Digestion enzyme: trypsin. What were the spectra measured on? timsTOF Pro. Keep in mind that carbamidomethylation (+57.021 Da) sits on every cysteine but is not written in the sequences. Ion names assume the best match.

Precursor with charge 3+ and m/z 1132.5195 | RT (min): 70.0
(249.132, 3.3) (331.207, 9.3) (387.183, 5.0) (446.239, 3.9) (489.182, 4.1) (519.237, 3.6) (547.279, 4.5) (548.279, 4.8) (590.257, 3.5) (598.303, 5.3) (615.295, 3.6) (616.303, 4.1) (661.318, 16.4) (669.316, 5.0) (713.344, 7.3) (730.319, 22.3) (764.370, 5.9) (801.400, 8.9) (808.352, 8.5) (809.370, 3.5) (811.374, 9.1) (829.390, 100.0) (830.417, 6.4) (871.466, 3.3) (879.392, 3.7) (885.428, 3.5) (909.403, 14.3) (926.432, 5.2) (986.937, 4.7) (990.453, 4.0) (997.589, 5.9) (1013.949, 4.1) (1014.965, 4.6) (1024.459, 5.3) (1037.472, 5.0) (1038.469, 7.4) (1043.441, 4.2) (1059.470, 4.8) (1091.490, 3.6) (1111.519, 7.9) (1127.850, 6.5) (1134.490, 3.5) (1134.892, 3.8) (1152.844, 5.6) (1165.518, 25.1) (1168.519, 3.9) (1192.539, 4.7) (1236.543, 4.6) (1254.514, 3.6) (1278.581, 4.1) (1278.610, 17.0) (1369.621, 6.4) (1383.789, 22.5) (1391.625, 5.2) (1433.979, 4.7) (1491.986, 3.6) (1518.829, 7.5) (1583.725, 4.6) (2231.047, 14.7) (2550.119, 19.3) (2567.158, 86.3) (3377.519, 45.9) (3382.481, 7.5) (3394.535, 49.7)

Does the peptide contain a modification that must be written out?
Yes, record oxidation on M24.

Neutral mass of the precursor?
3394.537 Da, where the mass equals 3 times (m/z − 1.00728).

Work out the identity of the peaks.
[(331.21, "y3"), (446.24, "y4"), (547.28, "y5"), (661.32, "y6"), (808.35, "y7"), (909.40, "y8"), (1037.47, "y9"), (519.24, "y9^2+"), (1165.52, "y10"), (1278.61, "y11"), (713.34, "y12^2+"), (1013.95, "y17^2+"), (2567.16, "y22"), (387.18, "b4"), (615.30, "b6"), (730.32, "b7"), (829.39, "b8"), (926.43, "b9"), (1369.62, "b13"), (2231.05, "b20"), (2550.12, "y22-NH3"), (811.37, "b8-H2O"), (669.32, "int. PSQEVQ")]

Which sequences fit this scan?
VTGEVEDVPSQEVQEQDTFLQQTM[Oxidation]NTDVGR (confidence 0.99)

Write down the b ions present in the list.
b4, b6, b7, b8, b9, b13 and b20.

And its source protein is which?
Uridylate-specific endoribonuclease (endou, A0A6P6P4M1, Carassius auratus), residues 143 to 172 (not unique: other genes encoding it, 8).